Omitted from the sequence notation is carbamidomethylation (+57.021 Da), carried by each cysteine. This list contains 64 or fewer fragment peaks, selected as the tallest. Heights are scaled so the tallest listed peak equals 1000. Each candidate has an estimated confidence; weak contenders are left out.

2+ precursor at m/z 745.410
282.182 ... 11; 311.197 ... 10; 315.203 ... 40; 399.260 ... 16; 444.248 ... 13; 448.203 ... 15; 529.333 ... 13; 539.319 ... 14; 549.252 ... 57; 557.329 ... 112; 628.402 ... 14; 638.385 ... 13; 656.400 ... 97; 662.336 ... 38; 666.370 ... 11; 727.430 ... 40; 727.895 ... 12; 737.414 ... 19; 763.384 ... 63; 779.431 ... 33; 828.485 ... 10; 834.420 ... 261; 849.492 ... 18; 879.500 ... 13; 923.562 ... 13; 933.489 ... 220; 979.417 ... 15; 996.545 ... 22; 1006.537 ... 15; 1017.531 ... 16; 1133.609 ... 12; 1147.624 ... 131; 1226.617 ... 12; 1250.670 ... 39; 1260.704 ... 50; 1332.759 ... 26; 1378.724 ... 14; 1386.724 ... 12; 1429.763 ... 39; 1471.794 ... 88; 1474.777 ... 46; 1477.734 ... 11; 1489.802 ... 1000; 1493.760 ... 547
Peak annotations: y(4) 448.203, y(5) +T 549.252, y(6) +L 662.336, y(7) +T 763.384, y(8) +A 834.420, y(9) +V 933.489, y(10) +K(+86.04) 1147.624, y(11) +I 1260.704, y(12)^2+ +A 666.370, b(5) 557.329, b(6) +V 656.400, b(7) +A 727.430, b(8) +T 828.485, b(5)-H2O 539.319, b(6)-H2O 638.385, b(9)-H2O 923.562, a(5) 529.333, a(6) 628.402, precursor 1489.802, int(AIK(+86.04)) 399.260
Peptide matches:
1. ASAIK(+86.04)VATLTADDK - 0.90
Molecular formula: C64H112N16O24
Calculated mass: 1488.8035 Da
Cleavages seen: 9 of 13
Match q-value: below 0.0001
From protein: Transmembrane 7 superfamily member 3 (Tm7sf3, Q9CRG1)
Taxon: Mus musculus

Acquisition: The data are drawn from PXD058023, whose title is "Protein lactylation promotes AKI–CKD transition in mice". Species of origin: Mus musculus. Experimental condition: material: kidney. Protein cleavage by trypsin. Instrument of acquisition: timsTOF Pro. Note that fragments of known charge are reported as if singly charged.